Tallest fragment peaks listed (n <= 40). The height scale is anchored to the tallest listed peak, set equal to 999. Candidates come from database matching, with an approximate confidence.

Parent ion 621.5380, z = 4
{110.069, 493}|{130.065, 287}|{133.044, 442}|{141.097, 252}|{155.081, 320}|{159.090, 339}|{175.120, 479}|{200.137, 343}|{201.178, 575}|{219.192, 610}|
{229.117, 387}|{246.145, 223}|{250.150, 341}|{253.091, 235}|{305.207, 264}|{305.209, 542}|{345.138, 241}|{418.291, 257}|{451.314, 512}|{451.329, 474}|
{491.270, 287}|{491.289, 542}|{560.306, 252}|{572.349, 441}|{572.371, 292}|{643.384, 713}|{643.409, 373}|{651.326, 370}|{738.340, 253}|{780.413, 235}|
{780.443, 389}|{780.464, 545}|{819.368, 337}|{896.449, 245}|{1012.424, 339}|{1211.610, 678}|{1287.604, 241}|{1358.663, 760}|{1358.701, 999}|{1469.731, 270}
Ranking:
#1 (+304.21)-WC(+57.02)SC(+57.02)NIFSTQDHAAAAIAR, confident
Molecular formula: C99[13C]7H163N32[15N]O32S2
Calculated mass: 2482.1789 Da
Error: -22.5 ppm
Backbone bonds with an ion: 10 of 18
Annotated peaks: 1358.663 = y13, 643.384 = y7, 1211.610 = y12, 305.209 = intact tag, 491.289 = b1, 110.069 = immonium H, 175.120 = y1, 133.044 = immonium C(cam), 572.349 = y6, 780.443 = y8, 651.326 = b2, 159.090 = immonium W, 1012.424 = b5, 738.340 = b3, 345.138 = internal TQD

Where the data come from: Organism(s): Arachis hypogaea. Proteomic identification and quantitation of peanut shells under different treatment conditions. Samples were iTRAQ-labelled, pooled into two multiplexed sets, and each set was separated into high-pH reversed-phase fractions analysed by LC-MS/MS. Conditions of this sample: run type: fraction series; material: shell; extract: high-pH reversed-phase peptide fraction; itraq channels: mixed treatment conditions. Proteins were subjected to digestion with trypsin. Recorded on TripleTOF 5600.